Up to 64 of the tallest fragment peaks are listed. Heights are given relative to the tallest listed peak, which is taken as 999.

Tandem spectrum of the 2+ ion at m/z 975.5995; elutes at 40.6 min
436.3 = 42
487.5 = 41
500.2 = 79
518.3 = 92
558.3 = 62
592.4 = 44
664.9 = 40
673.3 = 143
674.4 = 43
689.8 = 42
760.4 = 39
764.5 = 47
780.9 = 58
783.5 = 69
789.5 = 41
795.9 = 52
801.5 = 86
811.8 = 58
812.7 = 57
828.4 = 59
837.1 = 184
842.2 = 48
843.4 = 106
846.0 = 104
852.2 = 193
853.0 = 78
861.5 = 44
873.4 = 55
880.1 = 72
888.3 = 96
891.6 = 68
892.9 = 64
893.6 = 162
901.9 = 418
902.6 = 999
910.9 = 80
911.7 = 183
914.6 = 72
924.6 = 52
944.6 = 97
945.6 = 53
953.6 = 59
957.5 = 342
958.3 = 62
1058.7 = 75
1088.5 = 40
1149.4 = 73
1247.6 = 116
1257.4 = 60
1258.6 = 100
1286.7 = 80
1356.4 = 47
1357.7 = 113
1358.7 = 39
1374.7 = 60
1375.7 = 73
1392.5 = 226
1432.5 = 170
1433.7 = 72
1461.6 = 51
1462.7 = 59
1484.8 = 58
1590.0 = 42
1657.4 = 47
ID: IYKIGQGYLIKDGKLIK (confidence 99%)
Modifications: none
Chemical formula: C93H156N22O23
Calculated monoisotopic mass: 1949.1714 Da
Precursor mass error: +6.7 ppm
Share of listed intensity explained: 44%
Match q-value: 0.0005
Protein match: Large ribosomal subunit protein uL3 (RPL3, P39023)
Protein's organism: Homo sapiens
Neutral mass: 1949.184 Da
Fragment ions: {"500.2": "b_4-H2O", "518.3": "b_4", "673.3": "y_6", "674.4": "y_6 13C", "760.4": "b_7", "783.5": "y_7-H2O", "801.5": "y_7", "837.1": "b_15-H2O²⁺ or y_15²⁺", "846.0": "b_15²⁺", "893.6": "b_16-H2O²⁺", "902.6": "b_16²⁺", "914.6": "y_8", "1149.4": "b_10", "1247.6": "y_11", "1357.7": "y_12-H2O", "1374.7": "b_12-H2O", "1392.5": "b_12", "1432.5": "y_13 or b_13-NH3"}

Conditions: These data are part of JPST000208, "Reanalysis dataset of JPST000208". The sample under study is from Homo sapiens. Digestion of the proteins employed trypsin. Recorded on LTQ Orbitrap Velos. Low-resolution MS/MS; allow 0.5 m/z on fragment masses.